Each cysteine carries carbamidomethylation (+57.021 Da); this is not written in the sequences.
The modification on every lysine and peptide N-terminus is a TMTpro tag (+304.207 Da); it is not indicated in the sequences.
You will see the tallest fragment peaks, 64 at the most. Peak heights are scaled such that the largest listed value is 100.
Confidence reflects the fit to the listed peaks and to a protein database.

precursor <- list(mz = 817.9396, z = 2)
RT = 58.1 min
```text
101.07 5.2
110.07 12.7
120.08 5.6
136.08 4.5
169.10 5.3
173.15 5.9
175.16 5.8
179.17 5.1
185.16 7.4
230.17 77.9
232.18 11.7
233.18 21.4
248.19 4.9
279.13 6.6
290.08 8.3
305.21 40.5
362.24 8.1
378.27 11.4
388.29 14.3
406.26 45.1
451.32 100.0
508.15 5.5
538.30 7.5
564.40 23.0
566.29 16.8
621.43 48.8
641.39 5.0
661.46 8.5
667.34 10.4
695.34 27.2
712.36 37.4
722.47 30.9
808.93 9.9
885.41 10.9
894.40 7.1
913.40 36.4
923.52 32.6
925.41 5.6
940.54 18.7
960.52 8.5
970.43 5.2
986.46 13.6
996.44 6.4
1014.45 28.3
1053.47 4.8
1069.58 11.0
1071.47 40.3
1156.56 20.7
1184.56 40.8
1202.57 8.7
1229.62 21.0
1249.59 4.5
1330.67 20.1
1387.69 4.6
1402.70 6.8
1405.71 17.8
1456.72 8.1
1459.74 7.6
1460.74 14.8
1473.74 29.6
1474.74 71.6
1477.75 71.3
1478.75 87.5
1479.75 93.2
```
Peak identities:
451.32,y1 +K
564.40,y2 +L
621.43,y3 +G
722.47,y4 +T
940.54,y5 +W[Dioxidation]
1069.58,y6 +E
1229.62,y7 +C
406.26,b1 +T
566.29,b2 +C
695.34,b3 +E
913.40,b4 +W[Dioxidation]
1014.45,b5 +T
1071.47,b6 +G
1184.56,b7 +L
923.52,y5-NH3
996.44,b5-H2O
1053.47,b6-H2O
378.27,a1
538.30,a2
667.34,a3
885.41,a4
986.46,a5
1156.56,a7
808.93,parent-H2O^2+
290.08,int(CE)
508.15,int(CEW[Dioxidation])
305.21,tag ion
Proposed sequence: TCEW[Dioxidation]TGLK - fairly high, 90%
Elemental formula: C59[13C]14H117N13[15N]4O22S; Intensity explained: 48%; Source protein: WD repeat-containing protein 82 (WDR82, Q6UXN9); Neutral mass: 1633.865 Da

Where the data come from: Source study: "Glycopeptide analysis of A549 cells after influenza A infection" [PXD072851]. The sample: organism: Homo sapiens; influenza A virus; strain: A549; material: cells; fraction: F13. Protease used: trypsin. Fragmentation used: HCD.